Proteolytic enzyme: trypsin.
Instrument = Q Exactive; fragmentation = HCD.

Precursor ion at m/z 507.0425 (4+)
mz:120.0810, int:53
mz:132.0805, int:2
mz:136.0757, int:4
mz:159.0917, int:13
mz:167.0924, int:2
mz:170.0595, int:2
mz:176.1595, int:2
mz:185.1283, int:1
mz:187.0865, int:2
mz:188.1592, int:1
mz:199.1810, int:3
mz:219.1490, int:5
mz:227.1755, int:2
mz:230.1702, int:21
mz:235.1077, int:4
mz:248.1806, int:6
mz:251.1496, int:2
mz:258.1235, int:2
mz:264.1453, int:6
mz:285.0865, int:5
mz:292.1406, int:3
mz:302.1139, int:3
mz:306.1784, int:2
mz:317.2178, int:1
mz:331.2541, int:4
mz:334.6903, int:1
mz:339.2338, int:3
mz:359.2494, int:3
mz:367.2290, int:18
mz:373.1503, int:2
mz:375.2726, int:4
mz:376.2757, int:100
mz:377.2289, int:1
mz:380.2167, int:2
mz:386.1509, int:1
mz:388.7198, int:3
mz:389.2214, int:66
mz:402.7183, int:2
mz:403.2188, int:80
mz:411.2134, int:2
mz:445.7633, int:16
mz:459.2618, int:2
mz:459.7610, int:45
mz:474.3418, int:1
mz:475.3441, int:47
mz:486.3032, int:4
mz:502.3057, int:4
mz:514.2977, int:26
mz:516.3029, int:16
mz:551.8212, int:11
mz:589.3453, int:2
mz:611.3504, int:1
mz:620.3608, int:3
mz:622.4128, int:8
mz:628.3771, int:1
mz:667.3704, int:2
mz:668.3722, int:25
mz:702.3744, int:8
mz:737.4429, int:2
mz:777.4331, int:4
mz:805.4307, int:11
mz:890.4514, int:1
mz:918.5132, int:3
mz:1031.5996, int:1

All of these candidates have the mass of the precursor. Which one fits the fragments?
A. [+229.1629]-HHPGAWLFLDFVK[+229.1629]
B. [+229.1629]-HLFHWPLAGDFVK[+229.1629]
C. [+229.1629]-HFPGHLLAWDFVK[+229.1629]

[+229.1629]-HFPGHLLAWDFVK[+229.1629], candidate C. Matched b and y ions stand at 6 for A, 6 for B and 18 for C.

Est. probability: 99%
Peaks accounted for: y1 at 376.2757 | y2 at 475.3441 | y3 at 622.4128 | y4 at 737.4429 | b1 at 367.2290 | b2 at 514.2977 | b3 at 611.3504 | b3 2+ at 306.1784 | b4 at 668.3722 | b4 2+ at 334.6903 | b5 at 805.4307 | b5 2+ at 403.2188 | b6 at 918.5132 | b6 2+ at 459.7610 | b7 at 1031.5996 | b7 2+ at 516.3029 | b8 2+ at 551.8212 | b10 2+ at 702.3744 | y1-NH3 at 359.2494 | a1 at 339.2338 | a2 at 486.3032 | a5 at 777.4331 | internal LA at 185.1283 | internal LL-CO at 199.1810 | internal LL at 227.1755 | internal HL at 251.1496 | internal AW at 258.1235 | internal PGH at 292.1406 | internal WD at 302.1139 | internal AWD at 373.1503 | internal PGHLLA at 589.3453 | imm. F at 120.0810 | imm. W at 159.0917 | intact tag at 230.1702